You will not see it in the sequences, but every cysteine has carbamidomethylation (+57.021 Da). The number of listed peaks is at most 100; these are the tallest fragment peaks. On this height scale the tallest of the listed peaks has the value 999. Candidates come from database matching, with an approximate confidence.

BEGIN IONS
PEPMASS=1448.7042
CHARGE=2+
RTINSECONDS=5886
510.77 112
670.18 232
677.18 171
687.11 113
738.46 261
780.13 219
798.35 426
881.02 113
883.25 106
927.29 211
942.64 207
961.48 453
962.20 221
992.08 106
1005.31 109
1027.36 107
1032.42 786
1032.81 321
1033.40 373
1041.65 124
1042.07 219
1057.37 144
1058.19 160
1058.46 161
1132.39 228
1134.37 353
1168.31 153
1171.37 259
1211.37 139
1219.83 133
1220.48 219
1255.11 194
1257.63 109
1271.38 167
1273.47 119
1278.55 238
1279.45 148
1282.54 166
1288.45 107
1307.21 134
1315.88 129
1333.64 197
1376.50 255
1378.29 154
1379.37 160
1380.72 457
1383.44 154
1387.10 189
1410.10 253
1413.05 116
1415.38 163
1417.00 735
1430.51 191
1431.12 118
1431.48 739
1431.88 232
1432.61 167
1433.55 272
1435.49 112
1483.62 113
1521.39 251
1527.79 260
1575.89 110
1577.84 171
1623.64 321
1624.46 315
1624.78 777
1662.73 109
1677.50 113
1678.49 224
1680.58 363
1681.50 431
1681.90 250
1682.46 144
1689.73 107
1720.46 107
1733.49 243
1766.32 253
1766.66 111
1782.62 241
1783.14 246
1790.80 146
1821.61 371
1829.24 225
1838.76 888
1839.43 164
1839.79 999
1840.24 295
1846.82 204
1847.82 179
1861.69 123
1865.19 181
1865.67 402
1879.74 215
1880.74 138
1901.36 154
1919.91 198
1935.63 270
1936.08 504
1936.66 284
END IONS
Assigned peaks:
670.18: y(6)
798.35: y(7) +Q
961.48: y(8) +Y
1032.42: y(9) +A
1278.55: y(11) +FV
1623.64: y(14) +PFT
1680.58: y(15) +G
1838.76: y(17) +GT
1058.46: b(9)
1273.47: b(12) +GTG
1935.63: b(18)
1662.73: y(15)-H2O
927.29: b(8)-H2O
1846.82: b(17)-H2O
1279.45: y(11) 13C
1624.46: y(14) 13C
1681.50: y(15) 13C
1847.82: b(17)-H2O 13C
Top hit: M(ox)AQMNQQPLGTGPFTFVAYQPDAVIR
Certainty: about even, 60%
Other candidates: MAQM(ox)NQQPLGTGPFTFVAYQPDAVIR, less likely, 30%
These differ only in where the modification sits.
Measured neutral mass: 2895.394 Da

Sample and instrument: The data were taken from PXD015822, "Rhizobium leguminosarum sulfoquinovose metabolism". Species sampled: Rhizobium cf. leguminosarum. Conditions of this sample: material: whole cell lysate; treatment: sulfoquinovose. Protein cleavage by trypsin. Note that the data were acquired on LTQ Orbitrap Elite with CID fragmentation. MS2 resolution: low (0.5 m/z tolerance).